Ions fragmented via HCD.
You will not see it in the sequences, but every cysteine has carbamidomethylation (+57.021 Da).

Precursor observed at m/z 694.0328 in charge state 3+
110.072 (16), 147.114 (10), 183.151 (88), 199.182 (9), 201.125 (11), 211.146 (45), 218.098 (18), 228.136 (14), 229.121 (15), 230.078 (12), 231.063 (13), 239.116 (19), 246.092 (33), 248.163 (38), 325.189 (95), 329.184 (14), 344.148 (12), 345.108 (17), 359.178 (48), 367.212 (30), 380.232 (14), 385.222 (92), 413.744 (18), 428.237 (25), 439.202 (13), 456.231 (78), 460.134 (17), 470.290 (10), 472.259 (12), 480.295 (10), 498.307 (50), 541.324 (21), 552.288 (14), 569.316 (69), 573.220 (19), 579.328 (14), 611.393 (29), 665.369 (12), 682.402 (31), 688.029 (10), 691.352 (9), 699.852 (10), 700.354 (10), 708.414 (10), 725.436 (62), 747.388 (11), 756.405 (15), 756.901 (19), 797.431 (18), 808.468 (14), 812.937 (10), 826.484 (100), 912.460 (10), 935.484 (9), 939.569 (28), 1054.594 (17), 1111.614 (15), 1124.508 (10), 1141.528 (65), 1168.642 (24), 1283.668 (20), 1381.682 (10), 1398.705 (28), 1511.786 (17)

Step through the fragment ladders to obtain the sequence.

The precursor ion (m/z 694.0328, charge 3+) has a neutral mass of 2079.077 Da.

The y-ion series, read from the C-terminus, with a start of 19.018 (water plus a proton):
y1 147.114: +128.096 = K
y2 248.163: +101.049 = T
y3 385.222: +137.059 = H
y4 498.307: +113.085 = L/I
y5 611.393: +113.086 = L/I
y6 725.436: +114.043 = N
y7 826.484: +101.048 = T
y8 939.569: +113.085 = L/I
y9 1054.594: +115.025 = D
y10 1111.614: +57.020 = G
y11 1168.642: +57.028 = G
y12 1283.668: +115.026 = D
y13 1398.705: +115.037 = D
y14 1511.786: +113.081 = L/I
What is left from the last y ion to MH+: 568.30 = a gap (residues unknown)

Take a proton (1.007) as the start and read the b series from the N-terminus:
b2 211.146: +210.139 = a mass that would fit L/I + P
b3 325.189: +114.043 = N
b4 456.231: +131.042 = M
b5 569.316: +113.085 = L/I
b6 682.402: +113.086 = L/I
b7 797.431: +115.029 = D
b8 912.460: +115.029 = D
b? 1141.528: +229.068 = a mass that would fit D + N

From these steps alone: <gap 210.139>NMLLDDGGDLTNLLHTK. Read L as L or I.

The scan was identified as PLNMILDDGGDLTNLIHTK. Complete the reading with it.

PL accounts for the 210.139 gap (calc. 210.137).
The whole peptide comes to 2079.067 Da, against 2079.077 measured.

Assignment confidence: 99%
Marked peaks: 826.484 [y7], 325.189 [b3], 385.222 [y3], 183.151 [a2], 456.231 [b4], 569.316 [b5], 1141.528 [b11], 725.436 [y6], 498.307 [y4], 359.178 [internal LNM], 211.146 [b2], 248.163 [y2], 246.092 [internal NM], 682.402 [b6], 367.212 [y3-18], 611.393 [y5], 939.569 [y8], 1398.705 [y13], 428.237 [a4], 1168.642 [y11], 541.324 [a5], 1283.668 [y12], 239.116 [internal HT], 218.098 [internal NM-28], 413.744 [y7(2+)], 797.431 [b7], 345.108 [internal DDGG], 1054.594 [y9], 1511.786 [y14], 110.072 [imm. H], 229.121 [internal LD], 1111.614 [y10], 228.136 [internal LN], 808.468 [y7-18], 552.288 [b5-17], 329.184 [internal LTN], 231.063 [internal DD], 439.202 [b4-17], 472.259 [internal LNMI], 344.148 [internal LDD], 665.369 [b6-17], 230.078 [internal DGG], 201.125 [internal LD-28], 747.388 [y14-18(2+)], 912.460 [b8], 708.414 [y6-17], 1124.508 [b11-17], 700.354 [y13(2+) 13C], 699.852 [y13(2+)], 812.937 [y15(2+)], 470.290 [y8(2+)], 1381.682 [y13-17], 688.029 [precursor-18(3+)], 147.114 [y1], 480.295 [y4-18], 935.484 [y17(2+)]